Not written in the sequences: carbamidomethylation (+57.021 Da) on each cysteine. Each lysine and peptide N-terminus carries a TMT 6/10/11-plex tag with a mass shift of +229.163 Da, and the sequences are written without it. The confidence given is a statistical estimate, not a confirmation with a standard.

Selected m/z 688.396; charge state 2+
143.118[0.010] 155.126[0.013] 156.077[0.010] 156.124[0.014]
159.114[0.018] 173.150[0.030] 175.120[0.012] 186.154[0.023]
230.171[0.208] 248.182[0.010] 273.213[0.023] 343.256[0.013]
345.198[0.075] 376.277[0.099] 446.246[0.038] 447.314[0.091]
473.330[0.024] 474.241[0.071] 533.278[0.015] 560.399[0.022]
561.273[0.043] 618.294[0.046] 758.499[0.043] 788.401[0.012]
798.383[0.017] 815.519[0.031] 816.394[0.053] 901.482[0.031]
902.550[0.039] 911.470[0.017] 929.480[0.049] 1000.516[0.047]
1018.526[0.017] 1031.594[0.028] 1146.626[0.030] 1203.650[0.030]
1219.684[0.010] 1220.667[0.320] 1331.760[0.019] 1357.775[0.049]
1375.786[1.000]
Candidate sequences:
* DESGPTIAK (0.99)
Backbone bonds with an ion: 7 of 8; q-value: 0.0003; Source protein: Probable fructose-bisphosphate aldolase class 1 (fbaB, Q0K4J5); Position in protein: 25-33; Organism: Cupriavidus necator; Neutral mass: 1374.777 Da; Residues whose order the peaks leave open: P5-T6
Peak labels: 376.28 y1 +K | 447.31 y2 +A | 560.40 y3 +I | 758.50 y5 +PT | 815.52 y6 +G | 902.55 y7 +S | 1031.59 y8 +E | 345.20 b1 +D | 474.24 b2 +E | 561.27 b3 +S | 618.29 b4 +G | 816.39 b6 +PT | 929.48 b7 +I | 1000.52 b8 +A | 798.38 b6-H2O | 911.47 b7-H2O | 446.25 a2 | 533.28 a3 | 788.40 a6 | 901.48 a7 | 1375.79 precursor | 230.17 intact tag

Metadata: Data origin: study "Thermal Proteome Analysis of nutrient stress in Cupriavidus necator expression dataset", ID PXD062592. The sample was sourced from Cupriavidus necator H16. Sample conditions: strain: H16; material: cells. Protein digestion was performed with trypsin. Spectrometer: Q Exactive. Multiply charged fragments may be listed at their singly charged m/z, since the data were charge-deconvoluted.